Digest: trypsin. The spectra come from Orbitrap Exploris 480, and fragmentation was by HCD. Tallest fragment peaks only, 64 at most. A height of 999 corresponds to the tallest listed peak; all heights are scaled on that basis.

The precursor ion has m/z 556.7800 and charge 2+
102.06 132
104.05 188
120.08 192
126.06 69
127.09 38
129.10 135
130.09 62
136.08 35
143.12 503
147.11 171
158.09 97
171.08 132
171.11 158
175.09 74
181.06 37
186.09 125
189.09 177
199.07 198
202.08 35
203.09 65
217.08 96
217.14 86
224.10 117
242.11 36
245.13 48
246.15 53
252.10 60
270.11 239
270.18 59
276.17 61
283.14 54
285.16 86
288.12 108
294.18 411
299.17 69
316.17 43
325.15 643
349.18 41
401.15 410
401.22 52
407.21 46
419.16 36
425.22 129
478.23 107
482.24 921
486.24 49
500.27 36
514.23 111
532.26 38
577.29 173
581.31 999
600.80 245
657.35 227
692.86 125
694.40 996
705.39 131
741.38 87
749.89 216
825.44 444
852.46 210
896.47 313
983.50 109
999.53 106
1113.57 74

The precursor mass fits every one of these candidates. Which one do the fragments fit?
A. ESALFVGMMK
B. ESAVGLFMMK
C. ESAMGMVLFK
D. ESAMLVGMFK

Answer: D
b and y ion matches: 7 for A, 6 for B, 9 for C and 12 for D.

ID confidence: 99%
Fragment annotation:
102.06 → a1
104.05 → Imm-M
120.08 → Imm-F
129.10 → y1-H2O
130.09 → y1-NH3
147.11 → y1
175.09 → internal-AM-CO
189.09 → a2
199.07 → b2-H2O
203.09 → internal-AM
217.08 → b2
217.14 → internal-ML-CO
245.13 → internal-ML
270.11 → b3-H2O
270.18 → internal-LVG
276.17 → y2-H2O
288.12 → b3
294.18 → y2
316.17 → internal-AML
401.15 → b4-H2O
401.22 → internal-MLVG
407.21 → y3-H2O
419.16 → b4
425.22 → y3
482.24 → y4
514.23 → b5-H2O
581.31 → y5
694.40 → y6
825.44 → y7
896.47 → y8
983.50 → y9
Looks chimeric with: AVNALSNFFKVESSR, 3+, precursor 556.96. Ions: b2 171.11, b3 285.16, y3 349.18, y4 478.23, y5 577.29, y6 705.39, y7 852.46, y8 999.53, y9 1113.57